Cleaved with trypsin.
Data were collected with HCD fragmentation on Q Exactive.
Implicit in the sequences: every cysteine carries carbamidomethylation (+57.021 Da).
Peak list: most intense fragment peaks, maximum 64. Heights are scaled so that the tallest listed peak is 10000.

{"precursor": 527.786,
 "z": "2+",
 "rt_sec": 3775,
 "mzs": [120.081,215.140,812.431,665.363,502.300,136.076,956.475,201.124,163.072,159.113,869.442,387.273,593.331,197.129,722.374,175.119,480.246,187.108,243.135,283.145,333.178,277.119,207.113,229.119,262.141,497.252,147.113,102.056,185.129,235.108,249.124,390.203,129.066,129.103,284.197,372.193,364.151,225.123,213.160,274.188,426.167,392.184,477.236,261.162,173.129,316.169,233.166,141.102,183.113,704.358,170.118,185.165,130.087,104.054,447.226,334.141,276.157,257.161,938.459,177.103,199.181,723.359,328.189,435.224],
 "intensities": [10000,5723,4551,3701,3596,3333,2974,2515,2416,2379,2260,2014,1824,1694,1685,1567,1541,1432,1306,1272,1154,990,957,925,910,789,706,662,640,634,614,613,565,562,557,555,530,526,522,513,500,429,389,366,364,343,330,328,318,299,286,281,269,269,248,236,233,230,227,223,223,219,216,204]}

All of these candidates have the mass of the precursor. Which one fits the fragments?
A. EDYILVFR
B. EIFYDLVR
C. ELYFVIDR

B, sequence EIFYDLVR. Matched b and y ions per candidate: 1 for A, 8 for B and 4 for C.

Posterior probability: 0.99
Fragment assignments:
102.056: a1
120.081: imm. F
136.076: imm. Y
175.119: y1
185.165: int(LV-28)
201.124: int(DL-28)
213.160: int(LV)
215.140: a2
225.123: b2-18
229.119: int(DL)
233.166: int(IF-28)
243.135: b2
257.161: y2-17
261.162: int(IF)
274.188: y2
328.189: int(DLV)
372.193: b3-18
387.273: y3
390.203: b3
392.184: int(YDL)
426.167: int(FYD)
502.300: y4
665.363: y5
812.431: y6